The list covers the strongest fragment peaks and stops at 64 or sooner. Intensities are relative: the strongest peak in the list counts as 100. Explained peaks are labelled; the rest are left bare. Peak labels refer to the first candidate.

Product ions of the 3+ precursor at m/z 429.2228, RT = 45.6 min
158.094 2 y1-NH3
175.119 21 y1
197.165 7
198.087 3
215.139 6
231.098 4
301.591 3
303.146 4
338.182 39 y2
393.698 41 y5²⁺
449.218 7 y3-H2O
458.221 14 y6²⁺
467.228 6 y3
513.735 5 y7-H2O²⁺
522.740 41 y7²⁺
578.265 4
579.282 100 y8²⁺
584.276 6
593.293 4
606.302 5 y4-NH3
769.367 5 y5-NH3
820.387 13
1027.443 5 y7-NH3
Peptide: KLEEYREYR, probability 0.99
Modifications: none | Elemental formula: C57H88N16O18 | Share of listed intensity explained: 84% | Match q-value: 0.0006 | Measured neutral mass: 1284.647 Da | Stretches of unproven order: Y5-R6

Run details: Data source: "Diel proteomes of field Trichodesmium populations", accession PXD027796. The sample: organism: Trichodesmium; material: colonies of mixed morphology; setting: open ocean surface, subtropical Atlantic; extract: SDS protein extract, tryptic digest. Protease for the digest: trypsin. Data acquired on Q Exactive HF.